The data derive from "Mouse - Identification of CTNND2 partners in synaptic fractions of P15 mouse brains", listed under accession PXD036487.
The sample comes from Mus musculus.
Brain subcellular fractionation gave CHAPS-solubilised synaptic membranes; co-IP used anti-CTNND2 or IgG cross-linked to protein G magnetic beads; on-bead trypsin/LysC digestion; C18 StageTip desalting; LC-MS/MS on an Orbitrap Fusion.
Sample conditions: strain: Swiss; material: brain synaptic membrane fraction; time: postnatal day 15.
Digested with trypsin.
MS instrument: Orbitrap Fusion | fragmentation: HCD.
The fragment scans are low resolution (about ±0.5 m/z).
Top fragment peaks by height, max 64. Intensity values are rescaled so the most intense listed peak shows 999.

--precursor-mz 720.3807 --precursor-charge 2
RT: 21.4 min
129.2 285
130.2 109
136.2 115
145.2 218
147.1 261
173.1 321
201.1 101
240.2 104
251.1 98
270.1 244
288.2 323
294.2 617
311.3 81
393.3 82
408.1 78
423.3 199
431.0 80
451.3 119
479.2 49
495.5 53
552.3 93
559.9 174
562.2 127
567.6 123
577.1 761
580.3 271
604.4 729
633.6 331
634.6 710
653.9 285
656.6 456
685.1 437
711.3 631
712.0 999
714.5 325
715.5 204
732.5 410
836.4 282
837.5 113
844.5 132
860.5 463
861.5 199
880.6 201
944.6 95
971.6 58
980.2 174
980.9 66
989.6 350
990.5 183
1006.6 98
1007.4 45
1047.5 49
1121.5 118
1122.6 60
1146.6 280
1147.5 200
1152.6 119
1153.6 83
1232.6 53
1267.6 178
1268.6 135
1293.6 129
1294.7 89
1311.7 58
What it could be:
1. ATDYEKKPNVFK (99%)
Modifications: none | Calculated monoisotopic mass: 1438.7456 Da | Mass error: +0.8 ppm | Bonds covered: 10 of 11 | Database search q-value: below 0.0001 | Taxon: Mus musculus | Observed mass: 1438.747 Da | Order not fixed by the main ion series: P8-N9
Annotation:
m/z 129.2: y_1-H2O
m/z 136.2: Imm-Y
m/z 145.2: a_2
m/z 147.1: y_1
m/z 173.1: b_2
m/z 270.1: b_3-H2O
m/z 288.2: b_3
m/z 294.2: y_2
m/z 393.3: y_3
m/z 423.3: a_4
m/z 431.0: y_7++
m/z 451.3: b_4
m/z 495.5: y_8++
m/z 552.3: a_5
m/z 562.2: b_5-H2O
m/z 577.1: y_9++
m/z 580.3: b_5
m/z 604.4: y_5
m/z 634.6: y_10++
m/z 685.1: y_11++
m/z 711.3: prec-H2O++
m/z 732.5: y_6
m/z 836.4: b_7
m/z 837.5: b_7 M+1
m/z 860.5: y_7
m/z 861.5: y_7 M+1
m/z 971.6: y_8-H2O
m/z 989.6: y_8
m/z 990.5: y_8 M+1
m/z 1047.5: b_9
m/z 1146.6: b_10
m/z 1147.5: b_10 M+1
m/z 1152.6: y_9
m/z 1153.6: y_9 M+1
m/z 1267.6: y_10
m/z 1268.6: y_10 M+1
m/z 1293.6: b_11
m/z 1294.7: b_11 M+1